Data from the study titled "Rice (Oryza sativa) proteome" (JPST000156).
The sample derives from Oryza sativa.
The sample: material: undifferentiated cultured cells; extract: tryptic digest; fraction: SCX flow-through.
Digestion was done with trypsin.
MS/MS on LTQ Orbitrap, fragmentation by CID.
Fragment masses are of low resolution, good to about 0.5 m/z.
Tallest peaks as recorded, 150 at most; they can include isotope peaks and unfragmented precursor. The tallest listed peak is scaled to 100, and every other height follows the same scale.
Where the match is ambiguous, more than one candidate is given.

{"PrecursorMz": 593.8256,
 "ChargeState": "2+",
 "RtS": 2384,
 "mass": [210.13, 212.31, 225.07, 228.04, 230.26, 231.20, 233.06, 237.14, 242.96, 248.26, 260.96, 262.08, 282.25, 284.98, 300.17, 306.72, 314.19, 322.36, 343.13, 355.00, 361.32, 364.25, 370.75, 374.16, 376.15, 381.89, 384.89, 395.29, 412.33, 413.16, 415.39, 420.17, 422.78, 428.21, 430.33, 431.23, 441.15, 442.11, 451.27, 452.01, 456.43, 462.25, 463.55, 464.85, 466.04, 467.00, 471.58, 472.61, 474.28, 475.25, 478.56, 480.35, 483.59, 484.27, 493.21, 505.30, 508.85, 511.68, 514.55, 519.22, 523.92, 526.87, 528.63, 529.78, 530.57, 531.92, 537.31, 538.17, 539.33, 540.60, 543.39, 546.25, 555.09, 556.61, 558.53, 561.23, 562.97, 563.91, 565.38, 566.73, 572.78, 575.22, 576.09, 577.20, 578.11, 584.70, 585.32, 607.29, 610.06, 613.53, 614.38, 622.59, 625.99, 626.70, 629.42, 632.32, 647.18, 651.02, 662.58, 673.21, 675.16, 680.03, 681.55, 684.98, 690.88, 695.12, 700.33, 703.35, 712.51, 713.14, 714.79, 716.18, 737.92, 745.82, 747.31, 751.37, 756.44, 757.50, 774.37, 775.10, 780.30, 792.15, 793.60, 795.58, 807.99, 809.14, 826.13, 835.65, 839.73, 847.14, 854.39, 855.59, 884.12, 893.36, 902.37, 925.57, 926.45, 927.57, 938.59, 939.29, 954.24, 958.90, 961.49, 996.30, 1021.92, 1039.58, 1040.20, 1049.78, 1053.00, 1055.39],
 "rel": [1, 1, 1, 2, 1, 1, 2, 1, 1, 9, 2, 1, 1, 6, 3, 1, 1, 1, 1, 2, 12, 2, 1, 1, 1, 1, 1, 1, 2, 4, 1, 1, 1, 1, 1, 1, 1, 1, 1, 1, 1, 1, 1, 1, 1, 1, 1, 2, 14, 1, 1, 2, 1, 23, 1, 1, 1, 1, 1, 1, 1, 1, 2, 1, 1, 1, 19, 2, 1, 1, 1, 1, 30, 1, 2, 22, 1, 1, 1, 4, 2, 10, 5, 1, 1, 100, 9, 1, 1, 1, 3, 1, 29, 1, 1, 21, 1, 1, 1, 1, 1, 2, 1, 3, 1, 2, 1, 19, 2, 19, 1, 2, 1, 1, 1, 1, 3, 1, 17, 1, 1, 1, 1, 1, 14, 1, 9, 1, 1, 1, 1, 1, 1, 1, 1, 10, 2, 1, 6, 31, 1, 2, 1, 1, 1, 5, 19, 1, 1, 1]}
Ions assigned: 248.26 = y2 | 284.98 = b4 | 361.32 = y3 | 413.16 = b5 | 474.28 = y4 | 475.25 = y4 isotope | 480.35 = y10^2 | 484.27 = b6 | 537.31 = y12^2 or b7-H2O | 555.09 = b7 | 561.23 = y5 | 584.70 = parent-H2O^2 | 614.38 = y6-H2O | 625.99 = b8 | 632.32 = y6 | 703.35 = y7 | 713.14 = b9 | 756.44 = y8-H2O | 757.50 = y8-H2O isotope | 774.37 = y8 | 826.13 = b10 | 939.29 = b11 | 1040.20 = b12
Peptide: (ac)-AGGGQAAASLLTK
Certainty: 99%
Chemical formula: C50H87N15O18 | Calculated monoisotopic mass: 1185.6354 Da | Error: +1.1 ppm | Share of listed intensity explained: 70% | Bond coverage: 10 of 12 | Organism: Oryza sativa | Neutral mass: 1185.637 Da | Order not fixed by the main ion series: A1-G3